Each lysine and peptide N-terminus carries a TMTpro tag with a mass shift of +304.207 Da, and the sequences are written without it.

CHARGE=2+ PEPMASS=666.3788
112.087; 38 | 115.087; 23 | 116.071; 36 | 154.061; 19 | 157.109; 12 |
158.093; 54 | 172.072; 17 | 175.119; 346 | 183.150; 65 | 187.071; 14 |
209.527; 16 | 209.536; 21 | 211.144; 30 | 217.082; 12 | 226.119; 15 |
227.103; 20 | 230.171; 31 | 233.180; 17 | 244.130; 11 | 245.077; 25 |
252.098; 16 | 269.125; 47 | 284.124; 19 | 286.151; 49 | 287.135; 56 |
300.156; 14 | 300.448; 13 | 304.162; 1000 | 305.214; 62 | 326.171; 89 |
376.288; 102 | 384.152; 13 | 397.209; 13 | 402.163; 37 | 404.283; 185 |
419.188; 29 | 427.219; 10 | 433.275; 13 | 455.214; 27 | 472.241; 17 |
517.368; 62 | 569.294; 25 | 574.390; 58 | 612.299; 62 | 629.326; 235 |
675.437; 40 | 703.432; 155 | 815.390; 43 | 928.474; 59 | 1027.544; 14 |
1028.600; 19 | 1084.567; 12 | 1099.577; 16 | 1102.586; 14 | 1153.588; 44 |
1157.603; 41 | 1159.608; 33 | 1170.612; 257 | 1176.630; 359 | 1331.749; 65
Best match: VIGEPIDER
Reliability: 99%
Competing matches: n/a
Monoisotopic mass: 1330.7417 Da; Precursor error: +1.0 ppm; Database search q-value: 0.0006; Taxon: Homo sapiens; Order not shown by the fragments: P5-I6
Peaks accounted for:
| m/z | ion |
|---|---|
| 112.087 | immonium R-NH3 |
| 157.109 | y1-H2O |
| 158.093 | y1-NH3 |
| 175.119 | y1 |
| 183.150 | PI-CO internal |
| 187.071 | GE internal |
| 211.144 | PI internal |
| 217.082 | DE-CO internal |
| 227.103 | EP internal |
| 245.077 | DE internal |
| 284.124 | GEP internal |
| 286.151 | y2-H2O |
| 287.135 | y2-NH3 |
| 300.156 | IGE internal |
| 304.162 | y2 |
| 305.214 | cleaved tag |
| 326.171 | PID internal |
| 376.288 | a1 |
| 397.209 | IGEP internal |
| 402.163 | y3-NH3 |
| 404.283 | b1 |
| 419.188 | y3 |
| 455.214 | EPID internal |
| 517.368 | b2 |
| 574.390 | b3 |
| 612.299 | y5-NH3 |
| 629.326 | y5 |
| 675.437 | a4 |
| 703.432 | b4 |
| 815.390 | y7 |
| 928.474 | y8 |
| 1028.600 | b7 |
| 1331.749 | precursor |

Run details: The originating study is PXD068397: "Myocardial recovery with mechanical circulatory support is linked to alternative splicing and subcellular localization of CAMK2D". organism=Homo sapiens. Heart tissue reduced/alkylated (TCEP, chloroacetamide), SP3 Lys-C/trypsin digestion, TiO2 then Fe-NTA phosphopeptide enrichment, TMTpro labelling, high-pH reversed-phase fractionation into 12 fractions, nanoLC C18 on Q Exactive HF-X, DDA top15 HCD. Protease: trypsin. Analysis was carried out on Q Exactive HF-X. Fragments with a clear isotope pattern were recalculated as singly charged ions.